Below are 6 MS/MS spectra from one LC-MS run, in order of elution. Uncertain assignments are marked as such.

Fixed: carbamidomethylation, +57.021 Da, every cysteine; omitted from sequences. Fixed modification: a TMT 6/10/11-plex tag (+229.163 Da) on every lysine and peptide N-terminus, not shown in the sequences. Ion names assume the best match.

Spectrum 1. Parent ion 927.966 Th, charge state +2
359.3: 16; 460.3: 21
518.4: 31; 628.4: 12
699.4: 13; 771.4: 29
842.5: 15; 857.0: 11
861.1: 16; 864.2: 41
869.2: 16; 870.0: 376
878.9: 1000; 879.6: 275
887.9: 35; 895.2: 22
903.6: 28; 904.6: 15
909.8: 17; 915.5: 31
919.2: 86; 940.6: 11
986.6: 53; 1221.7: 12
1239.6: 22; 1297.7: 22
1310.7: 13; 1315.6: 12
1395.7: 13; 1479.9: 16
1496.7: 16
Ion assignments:
y3	518.4
b2	460.3
b4	628.4
b5	699.4
b7	915.5
b8	986.6
y6-H3PO4	771.4
y7-H3PO4	842.5
y12-H3PO4	1297.7
b11-H3PO4	1239.6
b12-H3PO4	1310.7
precursor-H3PO4(2+)	878.9
precursor-H2O(2+)	919.2
Proposed sequence: ETPAASEAPSS[Phospho]AAK (confidence 65%); ETPAASEAPS[Phospho]SAAK (confidence 35%)
The doubt is over which residue is modified.
Neutral mass: 1853.917 Da

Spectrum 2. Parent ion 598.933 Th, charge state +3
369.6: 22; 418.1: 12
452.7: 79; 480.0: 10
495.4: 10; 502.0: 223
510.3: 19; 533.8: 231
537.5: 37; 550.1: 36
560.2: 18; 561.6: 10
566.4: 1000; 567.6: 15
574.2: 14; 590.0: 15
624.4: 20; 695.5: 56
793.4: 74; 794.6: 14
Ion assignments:
y6(2+)	369.6
y8(2+)	502.0
y9(2+)	537.5
b5	793.4
y8-H3PO4(2+)	452.7
b5-H3PO4	695.5
precursor-H3PO4(3+)	566.4
b5 M+1	794.6
Proposed sequence: VPS[Phospho]EAPS[Phospho]PMPTHR (confidence 98%)
Mods: phosphorylation on S3 and phosphorylation on S7
Explained intensity: 79%
Neutral mass: 1793.777 Da
Residues the ladder does not order: V1-E4, P6-S7, P8-R13

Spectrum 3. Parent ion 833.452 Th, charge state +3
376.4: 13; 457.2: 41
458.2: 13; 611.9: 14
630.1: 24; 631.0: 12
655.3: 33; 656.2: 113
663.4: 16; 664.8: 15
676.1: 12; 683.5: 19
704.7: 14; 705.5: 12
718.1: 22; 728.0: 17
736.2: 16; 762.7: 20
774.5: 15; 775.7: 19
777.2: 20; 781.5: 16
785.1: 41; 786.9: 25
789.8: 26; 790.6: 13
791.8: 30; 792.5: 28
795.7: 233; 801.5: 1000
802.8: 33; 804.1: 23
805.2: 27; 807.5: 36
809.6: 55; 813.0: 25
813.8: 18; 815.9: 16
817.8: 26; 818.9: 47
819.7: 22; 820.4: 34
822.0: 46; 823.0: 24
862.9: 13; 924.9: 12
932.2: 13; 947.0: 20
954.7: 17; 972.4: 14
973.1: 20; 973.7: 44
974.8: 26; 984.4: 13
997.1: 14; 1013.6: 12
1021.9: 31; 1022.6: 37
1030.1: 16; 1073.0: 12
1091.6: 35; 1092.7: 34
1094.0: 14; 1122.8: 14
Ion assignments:
y5	792.5
y8	1091.6
b2	457.2
b11-H3PO4(2+)	655.3
b14-H3PO4(2+)	805.2
b2 M+1	458.2
Proposed sequence: LNPPPAPPARS[Phospho]PTTELSSK (confidence 95%)
Mods: phosphorylation on S11
Explained intensity: 6%
Neutral mass: 2497.334 Da
Residues the ladder does not order: L1-N2, P3-S11, P12-T14, E15-K19

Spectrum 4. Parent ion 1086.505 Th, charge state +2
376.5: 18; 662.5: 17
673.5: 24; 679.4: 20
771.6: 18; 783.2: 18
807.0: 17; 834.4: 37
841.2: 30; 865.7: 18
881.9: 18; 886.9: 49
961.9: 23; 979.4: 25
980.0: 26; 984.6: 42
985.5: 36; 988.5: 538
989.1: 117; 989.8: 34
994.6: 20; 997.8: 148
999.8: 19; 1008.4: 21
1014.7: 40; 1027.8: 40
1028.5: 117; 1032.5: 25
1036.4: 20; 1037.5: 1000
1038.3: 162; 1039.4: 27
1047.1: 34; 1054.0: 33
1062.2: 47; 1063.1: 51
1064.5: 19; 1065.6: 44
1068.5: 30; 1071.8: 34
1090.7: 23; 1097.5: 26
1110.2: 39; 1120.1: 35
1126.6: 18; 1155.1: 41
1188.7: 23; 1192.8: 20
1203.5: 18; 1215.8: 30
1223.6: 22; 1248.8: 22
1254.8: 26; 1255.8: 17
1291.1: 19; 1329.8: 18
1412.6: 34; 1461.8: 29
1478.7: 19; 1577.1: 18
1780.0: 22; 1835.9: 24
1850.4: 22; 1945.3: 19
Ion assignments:
y6	662.5
y10	1188.7
b4	984.6
b11	1780.0
y10-H3PO4	1090.7
b3-H3PO4	771.6
b8-H3PO4	1412.6
precursor-H3PO4(2+)	1037.5
Proposed sequence: DKS[Phospho]DSET[Phospho]EGLVFAR (confidence 55%); DKS[Phospho]DS[Phospho]ETEGLVFAR (confidence 45%)
The doubt is over which residue is modified.
Neutral mass: 2170.995 Da

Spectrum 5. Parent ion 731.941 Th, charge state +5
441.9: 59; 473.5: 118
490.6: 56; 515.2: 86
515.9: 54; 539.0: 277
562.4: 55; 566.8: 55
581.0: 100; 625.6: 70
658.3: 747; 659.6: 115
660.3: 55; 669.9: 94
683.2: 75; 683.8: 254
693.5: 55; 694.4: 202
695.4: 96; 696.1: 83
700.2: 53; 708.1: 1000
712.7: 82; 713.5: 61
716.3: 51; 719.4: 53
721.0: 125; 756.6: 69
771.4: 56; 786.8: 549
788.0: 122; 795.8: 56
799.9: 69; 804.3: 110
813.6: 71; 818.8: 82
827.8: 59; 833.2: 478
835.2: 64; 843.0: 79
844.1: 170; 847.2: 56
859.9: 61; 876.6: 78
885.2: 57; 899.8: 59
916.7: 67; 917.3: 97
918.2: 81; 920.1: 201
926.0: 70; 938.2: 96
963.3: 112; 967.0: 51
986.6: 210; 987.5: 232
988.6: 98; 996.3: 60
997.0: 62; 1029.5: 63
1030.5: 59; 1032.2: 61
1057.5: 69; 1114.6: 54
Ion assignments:
y3	515.2
y13(2+)	938.2
y14(2+)	986.6
y14(3+)	658.3
b5	771.4
b7	1029.5
b8(2+)	581.0
b12(2+)	786.8
b13(2+)	843.0
b18(2+)	1114.6
Proposed sequence: VDIITEEMPENALPSDEDDKDPNDPY[Phospho]R (confidence 60%); VDIITEEMPENALPS[Phospho]DEDDKDPNDPYR (confidence 30%)
The doubt is over which residue is modified.
Neutral mass: 3654.669 Da

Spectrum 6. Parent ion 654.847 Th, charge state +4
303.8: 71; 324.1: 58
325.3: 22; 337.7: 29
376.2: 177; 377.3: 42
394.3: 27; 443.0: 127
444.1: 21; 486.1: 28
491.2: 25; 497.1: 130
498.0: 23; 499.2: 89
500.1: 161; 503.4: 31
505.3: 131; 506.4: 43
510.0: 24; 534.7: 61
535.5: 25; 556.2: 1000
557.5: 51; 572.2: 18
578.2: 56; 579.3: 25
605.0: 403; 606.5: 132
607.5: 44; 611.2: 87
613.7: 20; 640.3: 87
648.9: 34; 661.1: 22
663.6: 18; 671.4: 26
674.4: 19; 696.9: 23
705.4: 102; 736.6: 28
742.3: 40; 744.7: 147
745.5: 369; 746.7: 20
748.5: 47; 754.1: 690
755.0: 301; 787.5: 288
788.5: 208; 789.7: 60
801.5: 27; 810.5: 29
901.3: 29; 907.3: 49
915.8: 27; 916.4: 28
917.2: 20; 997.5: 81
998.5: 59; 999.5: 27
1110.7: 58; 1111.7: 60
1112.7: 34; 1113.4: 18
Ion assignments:
y1	376.2
y2	505.3
y3	606.5
y3(2+)	303.8
y9(2+)	648.9
y10(2+)	705.4
y11(2+)	754.1
y12(2+)	810.5
b4	674.4
b5	787.5
b6(2+)	443.0
b7	997.5
b8	1110.7
y1 M+1	377.3
y2 M+1	506.4
y3 M+1	607.5
b7 M+1	998.5
Proposed sequence: MESPIPILPLPT[Phospho]PDAETEK (confidence 95%)
Mods: phosphorylation on T12
Explained intensity: 34%
Neutral mass: 2615.359 Da
Residues the ladder does not order: M1-P4, P11-E16

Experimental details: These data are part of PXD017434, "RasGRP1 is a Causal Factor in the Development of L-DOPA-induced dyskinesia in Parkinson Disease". The sample derives from Mus musculus. Sample conditions: material: striatum; treatment: L-DOPA; extract: phosphopeptide enrichment (Fe-NTA). Proteins were subjected to digestion with trypsin. Spectra from Orbitrap Fusion, fragmentation method CID. Fragment masses are of low resolution, good to about 0.5 m/z.